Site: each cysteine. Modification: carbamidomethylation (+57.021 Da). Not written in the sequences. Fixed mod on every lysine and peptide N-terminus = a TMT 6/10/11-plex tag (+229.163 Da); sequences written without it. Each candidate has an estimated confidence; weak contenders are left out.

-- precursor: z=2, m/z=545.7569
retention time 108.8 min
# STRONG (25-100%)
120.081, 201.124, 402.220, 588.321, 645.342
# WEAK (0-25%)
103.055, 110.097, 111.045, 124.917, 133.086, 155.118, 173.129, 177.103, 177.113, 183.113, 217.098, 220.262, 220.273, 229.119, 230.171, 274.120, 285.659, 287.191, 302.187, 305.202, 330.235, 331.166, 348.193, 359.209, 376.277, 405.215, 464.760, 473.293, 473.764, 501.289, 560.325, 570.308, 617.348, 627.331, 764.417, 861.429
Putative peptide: GDVSGFS(+79.97)L
Confidence: very high, 99%
PTMs: phosphorylation on S7
Calculated mass: 1089.4946 Da
Cleavages seen: 5 of 7
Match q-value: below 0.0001
From protein: Partitioning defective 6 homolog alpha (Pard6a, Q9Z101)
Protein positions: 339-346
Species: Mus musculus
Stretches of unproven order: F6-L8
Matched peaks: F immonium (120.081), y2-H3PO4 (201.124), cleaved tag (230.171), b1 (287.191), y3-H3PO4 (348.193), b2 (402.220), y4-H3PO4 (405.215), a3 (473.293), b3 (501.289), a4 (560.325), b4-H2O (570.308), b4 (588.321), a5 (617.348), b5-H2O (627.331), b5 (645.342), b7-H3PO4 (861.429)

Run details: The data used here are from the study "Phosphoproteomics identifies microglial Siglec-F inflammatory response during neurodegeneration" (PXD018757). The sample analysed here came from Mus musculus. Urea lysis, trypsin digestion, TMT 6/10-plex labelling, pTyr IP plus IMAC, pSer/pThr motif IP, high-pH fractionation, Fe-NTA; nanoLC-MS/MS on Q Exactive Plus/HF-X Orbitrap, HCD. Sample details: method: TMT labelled, phosphopeptide enrichment, LC-MS/MS. Cleaved with trypsin. Fragmentation | HCD.